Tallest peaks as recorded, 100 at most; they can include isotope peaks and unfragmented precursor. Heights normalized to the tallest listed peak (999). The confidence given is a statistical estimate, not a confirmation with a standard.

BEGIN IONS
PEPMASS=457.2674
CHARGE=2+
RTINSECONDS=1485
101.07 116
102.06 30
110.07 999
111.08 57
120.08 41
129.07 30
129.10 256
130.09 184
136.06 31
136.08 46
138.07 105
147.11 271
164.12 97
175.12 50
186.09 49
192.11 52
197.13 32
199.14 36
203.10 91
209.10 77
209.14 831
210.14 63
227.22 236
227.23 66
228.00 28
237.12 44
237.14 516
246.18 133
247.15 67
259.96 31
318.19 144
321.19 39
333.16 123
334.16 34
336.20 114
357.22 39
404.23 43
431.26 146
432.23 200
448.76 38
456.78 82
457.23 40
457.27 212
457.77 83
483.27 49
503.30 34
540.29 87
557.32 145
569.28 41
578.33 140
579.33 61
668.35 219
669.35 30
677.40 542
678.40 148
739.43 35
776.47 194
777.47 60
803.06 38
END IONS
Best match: HVVFGQVK
Match probability: 99%
Runners-up: -
Calculated mass: 912.5181 Da
Precursor mass error: +2.3 ppm
Matched intensity: 80%
Cleavages seen: 7 of 7
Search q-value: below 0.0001
Source protein: Peptidyl-prolyl cis-trans isomerase (ppifa, Q66ID2)
Protein positions: 150-157
Taxon: Danio rerio
Neutral mass: 912.520 Da
Order taken from the database: none
Fragment matches: y1 (147.11), y2 (246.18), y4 (431.26), y5 (578.33), y6 (677.40), y7 (776.47), b2 (237.14), b3 (336.20), b4 (483.27), b5 (540.29), b6 (668.35), y1-H2O (129.10), y1-NH3 (130.09), y3-NH3 (357.22), b3-H2O (318.19), a2 (209.14), prec-NH3 2+ (448.76), prec 2+ (457.27), internal GQ (186.09), internal VV (199.14), internal VF (247.15), internal FGQ (333.16), internal VFGQ (432.23), Q immonium (101.07), H immonium (110.07), F immonium (120.08), H immonium 13C (111.08), a2 13C (210.14), internal FGQ 13C (334.16), prec 2+ 13C (457.77), y5 13C (579.33), b6 13C (669.35), y6 13C (678.40), y7 13C (777.47)

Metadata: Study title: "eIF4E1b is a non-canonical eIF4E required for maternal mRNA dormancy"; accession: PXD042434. This sample is of Danio rerio origin. Digestion of the proteins employed trypsin. Fragmentation mode: HCD.